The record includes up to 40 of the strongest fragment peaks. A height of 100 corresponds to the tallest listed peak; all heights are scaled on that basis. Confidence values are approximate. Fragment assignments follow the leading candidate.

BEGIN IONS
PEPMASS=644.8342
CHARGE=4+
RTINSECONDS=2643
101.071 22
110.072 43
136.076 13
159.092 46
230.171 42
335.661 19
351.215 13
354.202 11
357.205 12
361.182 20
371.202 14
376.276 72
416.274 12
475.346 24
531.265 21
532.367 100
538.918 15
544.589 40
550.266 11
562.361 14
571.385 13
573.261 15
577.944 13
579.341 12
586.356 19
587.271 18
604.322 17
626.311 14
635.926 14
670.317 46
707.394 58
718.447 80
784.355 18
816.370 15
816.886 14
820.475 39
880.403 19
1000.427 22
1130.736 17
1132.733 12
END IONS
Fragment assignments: 376.276 y1, 475.346 y2, 532.367 y3, 718.447 y4, 604.322 b3, 371.202 b4^2, 626.311 b8^2, 816.370 b11^2, 544.589 b11^3, 880.403 b12^2, 587.271 b12^3, 351.215 y4-NH3^2, 101.071 immonium Q, 110.072 immonium H, 159.092 immonium W, 230.171 intact tag
Best candidate: [+229.1629]-TC[+57.0215]IHTFFDHQDQVWGVK[+229.1629] (prob. 0.99)
Modifications: a TMT 6/10/11-plex tag on the N-terminus, carbamidomethylation on C2 and a TMT 6/10/11-plex tag on K17
Monoisotopic mass: 2575.3048 Da
Explained intensity: 56%
Bond coverage: 9 of 16
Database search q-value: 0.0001
From protein: Superkiller complex protein 8 (Skic8, Q4V7A0)
Position in protein: 265-281
Organism: Rattus norvegicus
Residues whose order the peaks leave open: T1-I3, T5-D8, H9-D11

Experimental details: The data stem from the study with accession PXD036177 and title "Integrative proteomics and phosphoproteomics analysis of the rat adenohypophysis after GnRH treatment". The biological source of the sample is Rattus norvegicus. Protein cleavage by trypsin. Acquisition: HCD on Q Exactive HF.